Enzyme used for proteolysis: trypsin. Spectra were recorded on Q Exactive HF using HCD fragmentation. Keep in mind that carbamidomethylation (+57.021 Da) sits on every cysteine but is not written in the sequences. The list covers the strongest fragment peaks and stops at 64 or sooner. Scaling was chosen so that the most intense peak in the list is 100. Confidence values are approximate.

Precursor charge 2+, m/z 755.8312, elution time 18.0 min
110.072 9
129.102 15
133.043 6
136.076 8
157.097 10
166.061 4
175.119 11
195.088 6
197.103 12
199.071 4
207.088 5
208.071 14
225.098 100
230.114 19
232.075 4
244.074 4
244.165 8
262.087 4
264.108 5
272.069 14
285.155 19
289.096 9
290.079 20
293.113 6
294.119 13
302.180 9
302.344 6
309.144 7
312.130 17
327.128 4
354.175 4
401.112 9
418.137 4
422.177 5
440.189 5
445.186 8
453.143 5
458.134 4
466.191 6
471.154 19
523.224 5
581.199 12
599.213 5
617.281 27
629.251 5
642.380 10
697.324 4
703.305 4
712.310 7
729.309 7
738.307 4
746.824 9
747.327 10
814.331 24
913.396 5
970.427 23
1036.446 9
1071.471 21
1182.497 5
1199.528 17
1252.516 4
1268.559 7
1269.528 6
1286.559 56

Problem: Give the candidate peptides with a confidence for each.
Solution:
* SHSQTGVGQYCMR (confidence 99%)

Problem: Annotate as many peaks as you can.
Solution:
175.119  y1
466.191  y3
629.251  y4
814.331  y6
913.396  y7
970.427  y8
1071.471  y9
1199.528  y10
1286.559  y11
712.310  y12++
225.098  b2
312.130  b3
440.189  b4
697.324  b7
1182.497  y10-NH3
1268.559  y11-H2O
1269.528  y11-NH3
703.305  y12-H2O++
207.088  b2-H2O
294.119  b3-H2O
422.177  b4-H2O
523.224  b5-H2O
197.103  a2
746.824  prec-H2O++
129.102  GV-CO internal
157.097  GV internal
230.114  QT internal
285.155  VGQ internal
110.072  immonium H
133.043  immonium C(cam)
136.076  immonium Y
747.327  prec-H2O++ isotope

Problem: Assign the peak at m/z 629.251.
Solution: The ion observed at m/z 629.251 is y4. It represents the last 4 residues (YCMR), charge 1+.

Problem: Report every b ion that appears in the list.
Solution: b2, b3, b4 and b7.